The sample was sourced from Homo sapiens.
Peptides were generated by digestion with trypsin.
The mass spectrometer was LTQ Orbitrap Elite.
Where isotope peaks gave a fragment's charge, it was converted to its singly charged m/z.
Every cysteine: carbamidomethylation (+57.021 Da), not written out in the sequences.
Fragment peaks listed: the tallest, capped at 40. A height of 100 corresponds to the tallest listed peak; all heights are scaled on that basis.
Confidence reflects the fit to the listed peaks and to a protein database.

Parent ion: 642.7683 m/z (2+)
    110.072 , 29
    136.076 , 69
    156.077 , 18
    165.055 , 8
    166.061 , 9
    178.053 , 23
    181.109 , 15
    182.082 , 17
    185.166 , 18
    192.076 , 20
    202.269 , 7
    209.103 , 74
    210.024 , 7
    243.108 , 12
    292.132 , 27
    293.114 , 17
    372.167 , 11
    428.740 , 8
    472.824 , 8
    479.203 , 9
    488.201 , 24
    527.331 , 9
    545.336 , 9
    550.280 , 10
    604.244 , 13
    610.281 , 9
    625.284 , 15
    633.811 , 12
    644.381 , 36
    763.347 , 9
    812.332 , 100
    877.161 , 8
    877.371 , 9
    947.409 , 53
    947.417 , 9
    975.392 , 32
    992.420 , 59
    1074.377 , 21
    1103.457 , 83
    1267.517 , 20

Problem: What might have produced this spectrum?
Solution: AHYTHSDYQY, probable

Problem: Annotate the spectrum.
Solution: H immonium = 110.07, Y immonium = 136.08, a2 = 181.11, y1 = 182.08, b2 = 209.10, y2-H2O = 292.13, y2-NH3 = 293.11, b3 = 372.17, b8^2 = 488.20, b5 = 610.28, b7 = 812.33, b8 = 975.39, b9 = 1103.46

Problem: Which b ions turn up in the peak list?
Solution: b2, b3, b5, b7, b8 and b9.